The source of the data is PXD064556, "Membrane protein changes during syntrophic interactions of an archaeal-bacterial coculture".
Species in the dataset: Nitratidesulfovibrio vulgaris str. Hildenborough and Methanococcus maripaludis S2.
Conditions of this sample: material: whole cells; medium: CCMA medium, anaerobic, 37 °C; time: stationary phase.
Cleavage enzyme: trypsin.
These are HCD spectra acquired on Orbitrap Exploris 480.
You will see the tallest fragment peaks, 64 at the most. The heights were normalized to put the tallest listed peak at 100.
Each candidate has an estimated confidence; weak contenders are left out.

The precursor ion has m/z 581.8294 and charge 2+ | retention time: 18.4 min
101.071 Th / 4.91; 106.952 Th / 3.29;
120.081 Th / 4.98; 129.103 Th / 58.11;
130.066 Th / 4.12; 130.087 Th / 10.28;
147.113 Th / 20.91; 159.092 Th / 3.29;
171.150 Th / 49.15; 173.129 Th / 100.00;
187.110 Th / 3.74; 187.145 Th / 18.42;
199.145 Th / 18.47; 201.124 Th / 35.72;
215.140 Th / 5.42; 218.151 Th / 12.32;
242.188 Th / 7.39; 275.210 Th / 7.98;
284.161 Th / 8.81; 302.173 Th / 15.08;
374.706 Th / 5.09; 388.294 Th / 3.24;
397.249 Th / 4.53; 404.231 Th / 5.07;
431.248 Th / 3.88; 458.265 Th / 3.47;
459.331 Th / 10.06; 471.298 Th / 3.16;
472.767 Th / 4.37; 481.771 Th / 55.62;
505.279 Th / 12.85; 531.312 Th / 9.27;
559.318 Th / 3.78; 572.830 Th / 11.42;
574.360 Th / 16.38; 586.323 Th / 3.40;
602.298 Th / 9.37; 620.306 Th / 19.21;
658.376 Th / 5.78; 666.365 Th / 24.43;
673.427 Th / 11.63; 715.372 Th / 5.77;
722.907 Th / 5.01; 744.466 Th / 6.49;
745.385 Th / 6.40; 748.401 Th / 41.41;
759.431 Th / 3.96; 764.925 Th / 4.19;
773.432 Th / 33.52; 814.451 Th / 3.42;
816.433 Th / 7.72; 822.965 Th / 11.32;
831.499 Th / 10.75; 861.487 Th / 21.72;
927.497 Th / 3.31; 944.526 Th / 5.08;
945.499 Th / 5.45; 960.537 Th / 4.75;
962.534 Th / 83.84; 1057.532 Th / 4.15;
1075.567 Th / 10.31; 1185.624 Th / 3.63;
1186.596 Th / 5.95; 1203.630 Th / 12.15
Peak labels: 129.103: y1-H2O, 130.087: y1-NH3, 147.113: y1, 159.092: imm. W, 173.129: a2, 187.145: int(TL-CO), 201.124: b2, 215.140: int(TL), 218.151: y2, 242.188: int(LK), 284.161: b3-H2O, 302.173: b3, 374.706: y6^2+, 397.249: b4-H2O, 404.231: y3, 431.248: y7^2+, 458.265: int(TLKD), 472.767: y8-H2O^2+, 481.771: y8^2+, 505.279: y4, 572.830: parent-H2O^2+, 602.298: y5-H2O, 620.306: y5, 658.376: b6, 748.401: y6, 759.431: b7, 861.487: y7, 927.497: b8-H2O, 944.526: y8-H2O, 945.499: b8, 962.534: y8
Call: TVTLKDTWAK
Reliability: 99%
Not ruled out: -
Molecular formula: C53H87N13O16; Calculated monoisotopic mass: 1161.6394 Da; Cleavages seen: 8 of 9; Source protein: Glutamine--tRNA ligase (glnS, Q727A5); Residues: 555-564; Observed mass: 1161.644 Da; Order not shown by the fragments: T1-V2